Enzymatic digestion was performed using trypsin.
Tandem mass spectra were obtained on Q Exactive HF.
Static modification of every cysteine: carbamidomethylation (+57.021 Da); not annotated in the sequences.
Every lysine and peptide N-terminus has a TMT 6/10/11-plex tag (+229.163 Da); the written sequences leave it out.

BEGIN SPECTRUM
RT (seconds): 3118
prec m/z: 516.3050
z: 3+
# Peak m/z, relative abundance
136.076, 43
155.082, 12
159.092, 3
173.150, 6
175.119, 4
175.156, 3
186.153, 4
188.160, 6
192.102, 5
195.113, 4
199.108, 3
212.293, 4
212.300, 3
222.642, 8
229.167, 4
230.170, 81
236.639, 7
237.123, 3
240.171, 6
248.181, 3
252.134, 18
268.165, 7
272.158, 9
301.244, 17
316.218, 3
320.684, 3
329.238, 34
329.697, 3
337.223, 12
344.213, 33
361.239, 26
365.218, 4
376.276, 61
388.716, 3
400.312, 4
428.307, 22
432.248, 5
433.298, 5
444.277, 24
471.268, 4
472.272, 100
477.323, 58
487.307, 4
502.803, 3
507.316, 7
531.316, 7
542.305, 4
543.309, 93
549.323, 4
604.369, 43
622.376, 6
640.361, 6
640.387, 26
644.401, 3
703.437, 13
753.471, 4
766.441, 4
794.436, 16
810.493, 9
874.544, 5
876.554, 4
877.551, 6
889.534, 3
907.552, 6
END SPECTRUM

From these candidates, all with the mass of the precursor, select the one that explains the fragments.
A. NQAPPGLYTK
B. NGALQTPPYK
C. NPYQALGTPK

Which one? A, NQAPPGLYTK. Matched b and y ion counts: 12 for A, 3 for B and 2 for C.

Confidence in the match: 99%
Assignments:
* 376.276 = y1
* 477.323 = y2
* 640.387 = y3
* 753.471 = y4
* 810.493 = y5
* 907.552 = y6
* 502.803 = y7++
* 344.213 = b1
* 472.272 = b2
* 543.309 = b3
* 640.361 = b4
* 794.436 = b6
* 622.376 = y3-H2O
* 889.534 = y6-H2O
* 316.218 = a1
* 444.277 = a2
* 766.441 = a6
* 155.082 = internal-PG
* 195.113 = internal-PP
* 252.134 = internal-PPG
* 268.165 = internal-PGL
* 365.218 = internal-PPGL
* 136.076 = immonium Y
* 230.170 = tag ion